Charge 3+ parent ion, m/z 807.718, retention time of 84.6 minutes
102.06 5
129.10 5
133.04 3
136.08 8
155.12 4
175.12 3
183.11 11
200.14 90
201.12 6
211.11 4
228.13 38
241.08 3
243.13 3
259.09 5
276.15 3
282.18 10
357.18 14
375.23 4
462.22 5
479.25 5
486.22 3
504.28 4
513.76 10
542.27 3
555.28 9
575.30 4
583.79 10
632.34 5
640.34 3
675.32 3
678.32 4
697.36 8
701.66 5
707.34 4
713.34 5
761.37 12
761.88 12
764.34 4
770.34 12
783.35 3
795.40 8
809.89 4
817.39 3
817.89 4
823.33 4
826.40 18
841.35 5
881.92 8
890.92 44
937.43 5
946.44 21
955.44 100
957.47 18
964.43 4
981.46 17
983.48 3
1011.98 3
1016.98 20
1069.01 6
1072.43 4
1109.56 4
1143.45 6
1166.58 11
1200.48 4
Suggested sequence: QRNLEEEENLGKGEYQESLR
Estimated probability: 90%
Share of listed intensity explained: 73%
Backbone bonds with an ion: 16 of 19
Source protein: Nestin (NES, P48681)
Taxon: Homo sapiens
Precursor neutral mass: 2420.132 Da
Order taken from the database: Q1-R2, G13-E14, S18-L19
Fragment ions:
imm. E: 102.06
imm. Y: 136.08
y1: 175.12
internal SL-18: 183.11
internal NL-28: 200.14
internal SL: 201.12
internal NL: 228.13
internal EE-18: 241.08
internal LE: 243.13
internal EE: 259.09
internal NLE: 357.18
y3: 375.23
internal NLEE: 486.22
y4: 504.28
y9(2+): 555.28
y10(2+): 583.79
y5: 632.34
y11(2+): 640.34
y12(2+): 697.36
y13(2+): 761.88
y6: 795.40
y14-18(2+): 817.39
y14-17(2+): 817.89
y14(2+): 826.40
y15-18(2+): 881.92
y15(2+): 890.92
y16-18(2+): 946.44
y16(2+): 955.44
y8-17: 964.43
y8: 981.46
y17(2+): 1011.98
y18(2+): 1069.01
y9: 1109.56
y10: 1166.58

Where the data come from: This sample is of Homo sapiens origin. Experimental condition: material: prostate tissue, FFPE radical prostatectomy; extract: whole cell protein extract, FASP digest; method: super-SILAC spike-in, SAX fractionation, Q Exactive. Fragmentation = HCD.